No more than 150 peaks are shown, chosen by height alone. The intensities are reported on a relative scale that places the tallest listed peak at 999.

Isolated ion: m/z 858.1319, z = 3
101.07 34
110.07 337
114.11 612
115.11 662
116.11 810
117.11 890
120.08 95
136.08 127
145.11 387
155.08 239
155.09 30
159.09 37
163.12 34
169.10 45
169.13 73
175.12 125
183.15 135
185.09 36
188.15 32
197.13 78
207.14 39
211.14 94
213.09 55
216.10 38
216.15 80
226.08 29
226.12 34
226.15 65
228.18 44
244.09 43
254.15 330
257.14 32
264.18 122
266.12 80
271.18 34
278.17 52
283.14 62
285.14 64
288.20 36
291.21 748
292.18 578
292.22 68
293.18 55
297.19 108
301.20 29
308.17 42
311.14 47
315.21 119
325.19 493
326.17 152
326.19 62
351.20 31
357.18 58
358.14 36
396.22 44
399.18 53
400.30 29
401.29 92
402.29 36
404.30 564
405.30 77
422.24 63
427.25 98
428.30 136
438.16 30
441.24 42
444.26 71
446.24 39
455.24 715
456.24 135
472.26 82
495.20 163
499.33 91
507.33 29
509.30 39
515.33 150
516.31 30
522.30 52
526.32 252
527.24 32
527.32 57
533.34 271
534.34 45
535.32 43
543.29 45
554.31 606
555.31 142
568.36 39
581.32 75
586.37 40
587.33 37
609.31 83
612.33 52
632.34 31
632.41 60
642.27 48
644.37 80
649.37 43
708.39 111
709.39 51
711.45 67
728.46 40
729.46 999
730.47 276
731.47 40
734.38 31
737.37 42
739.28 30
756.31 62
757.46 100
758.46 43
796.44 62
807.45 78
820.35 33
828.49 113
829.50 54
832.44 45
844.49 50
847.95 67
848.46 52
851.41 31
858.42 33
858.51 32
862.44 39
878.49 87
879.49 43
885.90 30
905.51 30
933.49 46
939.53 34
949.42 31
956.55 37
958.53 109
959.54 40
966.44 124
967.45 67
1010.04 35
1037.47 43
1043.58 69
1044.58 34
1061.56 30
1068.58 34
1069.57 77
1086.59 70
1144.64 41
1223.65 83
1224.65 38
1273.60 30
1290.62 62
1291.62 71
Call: [iTRAQ4plex]-FYVPGVAPINFHQNDPVEIK[iTRAQ4plex]
Chance of being right: 99%
Modified residues: an iTRAQ 4-plex tag on the N-terminus and an iTRAQ 4-plex tag on K20
Calculated monoisotopic mass: 2571.3729 Da
Precursor mass error: +0.4 ppm
Explained intensity: 78%
Bonds covered: 15 of 19
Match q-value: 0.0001
Source protein: Transmembrane 9 superfamily member 4 (Tm9sf4, Q8BH24)
Stretches of unproven order: P4-G5, P8-F11
Annotation:
- 729.46: y5
- 117.11: reporter
- 116.11: reporter
- 291.21: y1
- 455.24: b2
- 115.11: reporter
- 114.11: reporter
- 554.31: b3
- 292.18: b1
- 404.30: y2
- 325.19: PIN internal
- 145.11: whole tag
- 110.07: Imm-H
- 254.15: VPG internal
- 730.47: y5 isotope
- 533.34: y3
- 526.32: a3
- 155.08: PG internal
- 495.20: HQND internal
- 326.17: PVE internal
- 515.33: y3-18
- 555.31: b3 isotope
- 456.24: b2 isotope
- 183.15: PI-28 internal
- 136.08: Imm-Y
- 264.18: a1
- 708.39: b5
- 958.53: y7
- 427.25: a2
- 120.08: Imm-F
- 211.14: PI internal
- 878.49: b7
- 609.31: PINFH internal
- 1223.65: y9
- 472.26: PINF internal
- 266.12: HQ internal
- 807.45: b6
- 197.13: VP internal
- 1069.57: y8-17
- 405.30: y2 isotope
- 169.13: VP-28 internal
- 1086.59: y8
- 292.22: y1 isotope
- 711.45: y5-18
- 847.95: y13^2+
- 285.14: FH internal
- 422.24: PGVAP internal
- 326.19: PIN internal isotope
- 632.41: y4
- 527.32: a3 isotope
- 293.18: b1 isotope
- 213.09: DP internal
- 399.18: NFH internal
- 612.33: y9^2+
- 848.46: y13^2+ isotope
- 709.39: b5 isotope
- 844.49: y6
- 169.10: AP internal
- 534.34: y3 isotope
- 396.22: APIN internal
- 879.49: b7 isotope
- 535.32: PGVAPI internal
- 737.37: PINFHQ internal
- 959.54: y7 isotope
- 731.47: y5 2nd isotope
- 1224.65: y9 isotope
- 185.09: DP-28 internal
- 358.14: QND internal
- 1010.04: y17^2+
- 101.07: Imm-Q
- 1068.58: y8-18
- 257.14: FH-28 internal
- 527.24: NFHQ internal
- 516.31: y3-17

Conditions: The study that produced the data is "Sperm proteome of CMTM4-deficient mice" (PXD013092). This one is from Mus musculus. Proteins were digested with trypsin. The instrument in this experiment was Q Exactive.